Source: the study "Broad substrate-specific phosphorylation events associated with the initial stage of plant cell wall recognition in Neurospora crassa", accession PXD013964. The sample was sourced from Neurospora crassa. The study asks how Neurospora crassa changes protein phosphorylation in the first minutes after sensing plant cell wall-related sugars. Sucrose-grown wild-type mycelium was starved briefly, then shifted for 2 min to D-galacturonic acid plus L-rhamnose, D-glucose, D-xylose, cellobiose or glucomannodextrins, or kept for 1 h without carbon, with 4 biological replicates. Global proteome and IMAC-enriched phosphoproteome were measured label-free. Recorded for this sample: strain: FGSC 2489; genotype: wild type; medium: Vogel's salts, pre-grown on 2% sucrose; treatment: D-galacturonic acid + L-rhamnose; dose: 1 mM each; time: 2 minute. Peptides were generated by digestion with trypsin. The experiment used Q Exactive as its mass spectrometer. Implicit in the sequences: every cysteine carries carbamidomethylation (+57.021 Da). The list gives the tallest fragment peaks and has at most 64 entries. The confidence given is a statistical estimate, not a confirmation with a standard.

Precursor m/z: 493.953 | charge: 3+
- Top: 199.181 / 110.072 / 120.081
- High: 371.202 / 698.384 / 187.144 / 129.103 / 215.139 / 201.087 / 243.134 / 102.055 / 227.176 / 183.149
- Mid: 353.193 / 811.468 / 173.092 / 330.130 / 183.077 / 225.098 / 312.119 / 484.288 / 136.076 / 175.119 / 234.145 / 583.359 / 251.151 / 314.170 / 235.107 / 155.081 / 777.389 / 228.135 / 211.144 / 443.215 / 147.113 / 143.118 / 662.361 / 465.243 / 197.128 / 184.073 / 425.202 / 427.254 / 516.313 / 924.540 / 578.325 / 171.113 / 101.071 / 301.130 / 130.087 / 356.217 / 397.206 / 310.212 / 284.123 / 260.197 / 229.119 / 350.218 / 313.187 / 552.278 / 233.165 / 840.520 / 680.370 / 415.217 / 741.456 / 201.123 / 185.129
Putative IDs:
* LIEAELIDVIHSK 99%
Molecular formula: C67H114N16O21; Share of listed intensity explained: 49%; Bonds covered: 10 of 12; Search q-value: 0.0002; Protein's organism: Neurospora crassa
Marked peaks: y1 +K = 147.113; y2 +S = 234.145; y3 +H = 371.202; y4 +I = 484.288; y5 +V = 583.359; y6 +D = 698.384; y7 +I = 811.468; b2 +LI = 227.176; b3 +E = 356.217; b4 +A = 427.254; y1-H2O = 129.103; y1-NH3 = 130.087; y3-H2O = 353.193; y6-H2O = 680.370; a2 = 199.181; EAE-H2O internal = 312.119; IEA internal = 314.170; EAE internal = 330.130; VIH internal = 350.218; IEAE internal = 443.215; DVIH internal = 465.243; immonium E = 102.055; immonium H = 110.072